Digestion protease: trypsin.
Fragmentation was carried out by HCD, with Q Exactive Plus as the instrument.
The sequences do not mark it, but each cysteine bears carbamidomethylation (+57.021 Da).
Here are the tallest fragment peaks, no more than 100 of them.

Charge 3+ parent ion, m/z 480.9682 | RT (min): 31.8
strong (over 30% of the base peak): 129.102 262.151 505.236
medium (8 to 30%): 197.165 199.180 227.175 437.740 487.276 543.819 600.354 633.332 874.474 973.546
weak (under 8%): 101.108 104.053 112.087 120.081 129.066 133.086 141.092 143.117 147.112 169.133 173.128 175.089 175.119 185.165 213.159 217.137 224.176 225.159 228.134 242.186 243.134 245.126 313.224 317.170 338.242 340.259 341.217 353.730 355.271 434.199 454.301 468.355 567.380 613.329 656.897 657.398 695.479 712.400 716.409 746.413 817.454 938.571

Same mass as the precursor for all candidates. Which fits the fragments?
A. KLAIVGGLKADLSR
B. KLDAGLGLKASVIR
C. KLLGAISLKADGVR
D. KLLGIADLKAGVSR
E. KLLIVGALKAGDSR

The answer is KLLIVGALKAGDSR, option E. b and y ions with a match: 6 for A, 4 for B, 6 for C, 7 for D and 19 for E.

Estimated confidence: confident
Fragment ions: y1 175.119 | y2 262.151 | y4 434.199 | y5 505.236 | y6 633.332 | y6^2+ 317.170 | y7 746.413 | y8 817.454 | y9 874.474 | y9^2+ 437.740 | y10 973.546 | y10^2+ 487.276 | y11^2+ 543.819 | y12^2+ 600.354 | y13^2+ 656.897 | b2 242.186 | b3 355.271 | b4 468.355 | b7 695.479 | y2-17 245.126 | b2-18 224.176 | b2-17 225.159 | b3-17 338.242 | b3-18^2+ 169.133 | a1 101.108 | internal GA 129.066 | internal IV-28 185.165 | internal LL-28 199.180 | internal IV 213.159 | internal LL 227.175 | internal VGA 228.134 | internal ALK 313.224 | internal LLI 340.259 | internal IVGA 341.217 | immonium R-17 112.087 | y13^2+ M+1 657.398